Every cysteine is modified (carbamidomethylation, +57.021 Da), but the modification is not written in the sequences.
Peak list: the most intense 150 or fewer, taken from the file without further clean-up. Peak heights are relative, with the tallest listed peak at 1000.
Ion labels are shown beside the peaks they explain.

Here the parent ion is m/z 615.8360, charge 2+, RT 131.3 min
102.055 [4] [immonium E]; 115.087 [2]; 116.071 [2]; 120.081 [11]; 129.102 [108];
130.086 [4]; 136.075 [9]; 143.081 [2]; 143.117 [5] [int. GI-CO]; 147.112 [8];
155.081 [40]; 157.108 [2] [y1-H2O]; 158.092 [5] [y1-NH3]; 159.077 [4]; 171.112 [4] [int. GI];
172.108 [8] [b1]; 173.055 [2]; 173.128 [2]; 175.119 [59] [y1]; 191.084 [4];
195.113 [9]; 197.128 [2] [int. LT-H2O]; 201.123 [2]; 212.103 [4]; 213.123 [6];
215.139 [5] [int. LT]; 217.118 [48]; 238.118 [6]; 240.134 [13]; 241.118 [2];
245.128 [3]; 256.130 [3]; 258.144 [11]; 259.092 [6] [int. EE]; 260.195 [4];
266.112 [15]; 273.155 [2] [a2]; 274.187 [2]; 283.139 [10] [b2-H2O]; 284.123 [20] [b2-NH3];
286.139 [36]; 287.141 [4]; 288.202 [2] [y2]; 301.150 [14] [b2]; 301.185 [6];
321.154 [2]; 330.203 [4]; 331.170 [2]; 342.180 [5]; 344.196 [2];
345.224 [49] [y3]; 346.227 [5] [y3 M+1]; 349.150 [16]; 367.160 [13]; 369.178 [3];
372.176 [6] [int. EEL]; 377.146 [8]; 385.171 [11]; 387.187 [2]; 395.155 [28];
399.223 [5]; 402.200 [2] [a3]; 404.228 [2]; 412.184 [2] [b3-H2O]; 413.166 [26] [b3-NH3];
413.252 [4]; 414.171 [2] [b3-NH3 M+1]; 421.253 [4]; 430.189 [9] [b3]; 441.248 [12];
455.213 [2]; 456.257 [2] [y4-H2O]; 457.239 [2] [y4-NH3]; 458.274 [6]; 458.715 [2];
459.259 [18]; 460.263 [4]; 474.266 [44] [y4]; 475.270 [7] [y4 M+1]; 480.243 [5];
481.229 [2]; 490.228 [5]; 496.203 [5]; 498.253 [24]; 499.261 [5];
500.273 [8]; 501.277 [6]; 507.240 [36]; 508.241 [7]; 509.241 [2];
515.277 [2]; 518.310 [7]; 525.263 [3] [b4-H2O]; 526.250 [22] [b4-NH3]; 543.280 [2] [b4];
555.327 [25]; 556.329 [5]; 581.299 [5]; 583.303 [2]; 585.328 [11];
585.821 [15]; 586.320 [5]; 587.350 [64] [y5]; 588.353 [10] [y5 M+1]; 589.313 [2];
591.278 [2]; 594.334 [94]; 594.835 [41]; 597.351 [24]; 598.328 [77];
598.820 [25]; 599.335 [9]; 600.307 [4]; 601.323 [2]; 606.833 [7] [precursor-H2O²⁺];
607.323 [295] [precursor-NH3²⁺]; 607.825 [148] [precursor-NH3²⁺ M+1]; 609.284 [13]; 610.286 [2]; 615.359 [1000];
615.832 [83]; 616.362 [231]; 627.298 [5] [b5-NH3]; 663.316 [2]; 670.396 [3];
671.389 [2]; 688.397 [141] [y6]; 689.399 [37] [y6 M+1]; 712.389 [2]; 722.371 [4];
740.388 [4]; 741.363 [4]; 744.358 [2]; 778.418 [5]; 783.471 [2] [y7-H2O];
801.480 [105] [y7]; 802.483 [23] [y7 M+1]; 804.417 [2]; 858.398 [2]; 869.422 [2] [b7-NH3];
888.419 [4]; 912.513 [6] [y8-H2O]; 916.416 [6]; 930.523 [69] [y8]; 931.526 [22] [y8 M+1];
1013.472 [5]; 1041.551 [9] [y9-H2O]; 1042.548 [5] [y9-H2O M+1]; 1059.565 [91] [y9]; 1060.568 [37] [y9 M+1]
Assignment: (+43.01)-KEELTLEGIR - 0.99
Chemical formula: C52H91N15O19
Precursor error: -3.3 ppm
Source protein: Eukaryotic initiation factor 4A-I (EIF4A1, P60842)
Residues: 238-247
Organism: Homo sapiens
Precursor neutral mass: 1229.657 Da
Order not fixed by the main ion series: none

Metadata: The sample under study is from Homo sapiens. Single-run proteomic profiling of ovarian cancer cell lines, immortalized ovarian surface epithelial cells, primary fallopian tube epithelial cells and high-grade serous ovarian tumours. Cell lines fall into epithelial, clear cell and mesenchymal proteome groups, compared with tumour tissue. Sample conditions: material: cell line; strain: 59M. The peptides come from proteins digested with trypsin. Peptide fragmentation: HCD.